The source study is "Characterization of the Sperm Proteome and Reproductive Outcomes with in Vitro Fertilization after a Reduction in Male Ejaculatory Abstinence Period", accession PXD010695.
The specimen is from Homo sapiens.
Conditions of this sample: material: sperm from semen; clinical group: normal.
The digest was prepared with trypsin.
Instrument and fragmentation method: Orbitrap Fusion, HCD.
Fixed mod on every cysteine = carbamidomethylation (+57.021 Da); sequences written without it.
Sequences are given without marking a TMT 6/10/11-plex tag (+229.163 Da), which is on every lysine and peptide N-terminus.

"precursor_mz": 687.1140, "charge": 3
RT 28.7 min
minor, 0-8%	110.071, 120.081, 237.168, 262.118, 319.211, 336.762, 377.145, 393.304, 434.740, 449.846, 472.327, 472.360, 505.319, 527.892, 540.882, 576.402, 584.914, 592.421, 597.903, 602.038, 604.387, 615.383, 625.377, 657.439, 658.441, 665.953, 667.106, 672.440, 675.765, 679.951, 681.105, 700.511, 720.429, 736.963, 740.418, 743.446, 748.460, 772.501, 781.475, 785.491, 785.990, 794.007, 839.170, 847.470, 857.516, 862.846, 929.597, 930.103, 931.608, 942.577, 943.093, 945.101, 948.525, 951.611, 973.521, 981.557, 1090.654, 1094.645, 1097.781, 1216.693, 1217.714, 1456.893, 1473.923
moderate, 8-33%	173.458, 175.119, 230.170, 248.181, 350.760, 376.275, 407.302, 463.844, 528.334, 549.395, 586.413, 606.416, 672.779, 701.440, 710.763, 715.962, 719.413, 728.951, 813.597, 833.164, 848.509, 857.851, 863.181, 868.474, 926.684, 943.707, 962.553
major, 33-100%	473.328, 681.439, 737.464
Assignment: KLKEAPPIPK plus a sodium ion in place of a proton (+21.982 Da), site not determined
Match probability: 40%
Alternatives: EVKVKSPVEK - 5%; anything else - 55%
Interpreted peaks for the first candidate:
473.328 y2
737.464 b7²⁺
681.439 prec-NH3³⁺
586.413 y3
728.951 b7-NH3²⁺
376.275 y1
230.170 whole tag
350.760 b2²⁺
237.168 y2²⁺
700.511 b2
794.007 b8²⁺
1473.923 b7
736.963 y9²⁺